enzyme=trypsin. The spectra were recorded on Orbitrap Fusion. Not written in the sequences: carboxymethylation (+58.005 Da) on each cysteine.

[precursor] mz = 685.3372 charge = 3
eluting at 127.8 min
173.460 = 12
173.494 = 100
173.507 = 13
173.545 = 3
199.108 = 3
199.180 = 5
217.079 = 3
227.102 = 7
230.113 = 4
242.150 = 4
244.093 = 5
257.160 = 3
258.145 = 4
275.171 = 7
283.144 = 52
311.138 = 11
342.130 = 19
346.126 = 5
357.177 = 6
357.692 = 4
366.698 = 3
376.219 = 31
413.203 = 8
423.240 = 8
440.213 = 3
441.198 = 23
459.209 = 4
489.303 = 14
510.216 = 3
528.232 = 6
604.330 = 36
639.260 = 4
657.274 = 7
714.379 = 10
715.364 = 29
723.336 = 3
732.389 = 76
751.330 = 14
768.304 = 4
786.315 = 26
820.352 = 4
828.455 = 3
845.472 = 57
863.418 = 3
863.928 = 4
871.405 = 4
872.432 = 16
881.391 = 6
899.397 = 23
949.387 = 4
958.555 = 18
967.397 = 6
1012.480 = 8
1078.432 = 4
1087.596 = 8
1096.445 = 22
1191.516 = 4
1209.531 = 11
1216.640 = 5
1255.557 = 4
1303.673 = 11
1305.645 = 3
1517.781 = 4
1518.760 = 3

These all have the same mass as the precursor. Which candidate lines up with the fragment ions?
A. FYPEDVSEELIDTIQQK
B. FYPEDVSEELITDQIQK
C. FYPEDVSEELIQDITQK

C
Matched b and y ion counts: 16 for A, 16 for B and 19 for C.

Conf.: 0.99
Peaks accounted for: 199.108 -> int. PE-CO | 227.102 -> int. PE | 230.113 -> int. TQ | 242.150 -> int. IQ | 244.093 -> int. QD | 257.160 -> y2-H2O | 258.145 -> y2-NH3 | 275.171 -> y2 | 283.144 -> a2 | 311.138 -> b2 | 342.130 -> int. PED | 346.126 -> int. SEE | 357.177 -> int. IQD | 357.692 -> y6-H2O^2+ | 366.698 -> y6^2+ | 376.219 -> y3 | 423.240 -> y7^2+ | 441.198 -> int. PEDV | 459.209 -> int. SEEL | 489.303 -> y4 | 528.232 -> int. PEDVS | 604.330 -> y5 | 657.274 -> int. PEDVSE | 714.379 -> y6-H2O | 715.364 -> y6-NH3 | 723.336 -> a6 | 732.389 -> y6 | 751.330 -> b6 | 820.352 -> b7-H2O | 845.472 -> y7 | 863.928 -> y15-NH3^2+ | 872.432 -> y15^2+ | 949.387 -> b8-H2O | 958.555 -> y8 | 967.397 -> b8 | 1078.432 -> b9-H2O | 1087.596 -> y9 | 1096.445 -> b9 | 1191.516 -> b10-H2O | 1209.531 -> b10 | 1216.640 -> y10 | 1303.673 -> y11 | 1517.781 -> y13